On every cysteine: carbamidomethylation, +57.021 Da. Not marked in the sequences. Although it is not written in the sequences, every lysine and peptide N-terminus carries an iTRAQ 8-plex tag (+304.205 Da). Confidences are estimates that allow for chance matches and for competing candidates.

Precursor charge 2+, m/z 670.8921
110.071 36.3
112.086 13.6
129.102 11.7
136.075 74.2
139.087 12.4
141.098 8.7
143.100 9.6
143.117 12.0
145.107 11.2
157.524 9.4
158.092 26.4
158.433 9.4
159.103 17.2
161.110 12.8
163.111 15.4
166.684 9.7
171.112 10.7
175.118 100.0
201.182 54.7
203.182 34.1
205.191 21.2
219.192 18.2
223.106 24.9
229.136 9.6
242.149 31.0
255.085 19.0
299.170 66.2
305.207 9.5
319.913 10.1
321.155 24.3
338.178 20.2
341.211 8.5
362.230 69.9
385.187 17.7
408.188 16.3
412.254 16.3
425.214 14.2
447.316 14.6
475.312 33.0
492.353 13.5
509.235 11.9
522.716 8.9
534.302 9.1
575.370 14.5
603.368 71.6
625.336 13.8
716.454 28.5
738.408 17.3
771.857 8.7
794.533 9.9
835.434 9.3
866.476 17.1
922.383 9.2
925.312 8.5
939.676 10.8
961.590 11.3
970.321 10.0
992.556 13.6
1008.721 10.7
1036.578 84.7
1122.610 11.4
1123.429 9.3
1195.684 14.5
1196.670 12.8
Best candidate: GIQIVTSYR
Posterior probability: 99%
Modified residues: only the fixed ones
Formula: C53[13C]7H101N16[15N]O17
Monoisotopic mass: 1339.7767 Da
Error: -5.2 ppm
Matched intensity: 46%
Matched peaks: R-NH3 immonium 112.086, Y immonium 136.075, y1-NH3 158.092, y1 175.118, int(IQ) 242.149, tag ion 305.207, y2-NH3 321.155, y2 338.178, int(QIV) 341.211, b1 362.230, y3-NH3 408.188, y3 425.214, a2 447.316, b2 475.312, y4-NH3 509.235, a3 575.370, b3 603.368, y5 625.336, b4 716.454, y6 738.408, y7 866.476

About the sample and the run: Organism(s): Phaeodactylum tricornutum. Sample details: material: cells; fraction: fraction 2. Spectrometer: LTQ Orbitrap Velos.